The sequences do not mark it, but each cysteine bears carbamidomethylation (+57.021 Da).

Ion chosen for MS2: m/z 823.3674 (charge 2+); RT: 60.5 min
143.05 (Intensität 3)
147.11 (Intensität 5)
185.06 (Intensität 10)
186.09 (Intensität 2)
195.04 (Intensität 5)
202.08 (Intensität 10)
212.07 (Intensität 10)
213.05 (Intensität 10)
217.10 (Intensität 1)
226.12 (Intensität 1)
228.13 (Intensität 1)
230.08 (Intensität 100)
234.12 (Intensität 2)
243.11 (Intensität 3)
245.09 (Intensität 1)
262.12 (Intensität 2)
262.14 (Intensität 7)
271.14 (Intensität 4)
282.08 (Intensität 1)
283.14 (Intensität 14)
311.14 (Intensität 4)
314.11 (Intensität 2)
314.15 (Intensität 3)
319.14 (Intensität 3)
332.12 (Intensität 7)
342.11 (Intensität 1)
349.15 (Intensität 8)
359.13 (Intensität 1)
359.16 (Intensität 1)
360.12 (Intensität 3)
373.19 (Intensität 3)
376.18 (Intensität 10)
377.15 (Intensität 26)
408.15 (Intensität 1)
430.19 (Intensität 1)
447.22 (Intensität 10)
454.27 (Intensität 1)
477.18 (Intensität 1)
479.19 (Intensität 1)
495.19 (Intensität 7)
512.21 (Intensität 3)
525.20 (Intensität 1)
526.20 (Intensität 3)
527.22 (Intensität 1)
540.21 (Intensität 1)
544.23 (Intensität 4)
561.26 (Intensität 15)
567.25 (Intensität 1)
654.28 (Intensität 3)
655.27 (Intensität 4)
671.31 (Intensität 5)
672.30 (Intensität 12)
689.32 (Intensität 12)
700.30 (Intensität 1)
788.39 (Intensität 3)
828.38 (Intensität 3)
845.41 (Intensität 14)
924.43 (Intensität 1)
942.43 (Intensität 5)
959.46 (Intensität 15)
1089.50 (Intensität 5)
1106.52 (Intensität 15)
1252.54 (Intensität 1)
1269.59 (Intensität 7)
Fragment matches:
y1 147.11
y2 262.14
y3 376.18
y4 447.22
y5 561.26
y6 689.32
y7 788.39
y8 845.41
y9 959.46
y10 1106.52
y11 1269.59
b2 230.08
b3 377.15
b4 540.21
y3-NH3 359.16
y4-NH3 430.19
y5-NH3 544.23
y6-H2O 671.31
y6-NH3 672.30
y8-NH3 828.38
y9-NH3 942.43
y10-NH3 1089.50
b2-H2O 212.07
b2-NH3 213.05
b3-H2O 359.13
b3-NH3 360.12
b11-H2O 1252.54
a2 202.08
a3 349.15
a4 512.21
int(NA) 186.09
int(VQ) 228.13
int(NF-CO) 234.12
int(QN) 243.11
int(NF) 262.12
int(NGV) 271.14
int(FY-CO) 283.14
int(FY) 311.14
int(QNA) 314.15
int(FNG) 319.14
Assignment: DNFYFNGVQNANDK (prob. 99%)
PTMs: none
Precursor mass error: +2.1 ppm
Explained intensity: 85%
Bonds covered: 12 of 13
Precursor neutral mass: 1644.720 Da
Cleavage: one end was not made by the enzyme
Order taken from the database: D1-N2

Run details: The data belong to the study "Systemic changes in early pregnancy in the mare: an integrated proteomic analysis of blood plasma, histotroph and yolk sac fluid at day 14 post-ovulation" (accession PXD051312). The sample comes from Equus caballus. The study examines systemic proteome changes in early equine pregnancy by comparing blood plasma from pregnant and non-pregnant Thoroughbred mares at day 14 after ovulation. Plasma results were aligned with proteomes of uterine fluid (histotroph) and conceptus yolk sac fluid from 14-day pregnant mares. The peptides come from proteins digested with trypsin. Fragmentation type: HCD.